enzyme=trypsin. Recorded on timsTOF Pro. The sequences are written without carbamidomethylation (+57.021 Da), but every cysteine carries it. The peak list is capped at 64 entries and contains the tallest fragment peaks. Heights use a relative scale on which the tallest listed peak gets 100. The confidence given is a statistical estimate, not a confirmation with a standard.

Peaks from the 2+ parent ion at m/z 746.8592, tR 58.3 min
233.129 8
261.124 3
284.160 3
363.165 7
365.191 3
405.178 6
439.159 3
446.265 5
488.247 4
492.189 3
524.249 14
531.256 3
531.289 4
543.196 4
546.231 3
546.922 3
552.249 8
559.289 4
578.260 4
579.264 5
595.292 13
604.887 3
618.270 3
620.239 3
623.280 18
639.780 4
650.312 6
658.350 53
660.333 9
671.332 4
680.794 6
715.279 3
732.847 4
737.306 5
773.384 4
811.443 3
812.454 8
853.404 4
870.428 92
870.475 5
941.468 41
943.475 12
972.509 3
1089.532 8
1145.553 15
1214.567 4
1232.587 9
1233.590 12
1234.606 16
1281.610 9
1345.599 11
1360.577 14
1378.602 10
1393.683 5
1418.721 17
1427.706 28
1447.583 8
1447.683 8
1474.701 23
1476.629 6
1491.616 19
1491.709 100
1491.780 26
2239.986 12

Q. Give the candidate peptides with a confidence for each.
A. M(ox)LSGFAPDPESLGR [99%]

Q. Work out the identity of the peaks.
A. a2 at 233.13; b2 at 261.12; b3-CH4SO at 284.16; internal SGFA at 363.17; b4 at 405.18; b5-CH4SO at 488.25; a5 at 524.25; b5 at 552.25; b6-CH4SO at 559.29; a6 at 595.29; b6 at 623.28; y6 at 658.35; y7 at 773.38; y8-NH3 at 853.40; y8 at 870.43; y9 at 941.47; y11 at 1145.55; y12-H2O at 1214.57; y12 at 1232.59; y12 13C at 1233.59

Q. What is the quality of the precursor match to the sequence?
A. Taking 746.8587 as the calculated m/z, the error equals +0.7 ppm.

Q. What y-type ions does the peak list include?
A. y6, y7, y8, y9, y11 and y12.

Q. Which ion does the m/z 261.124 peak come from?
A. m/z 261.124: b2, the first 2 residues (ML), charge 1+.

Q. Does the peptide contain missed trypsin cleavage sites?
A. Count: 0.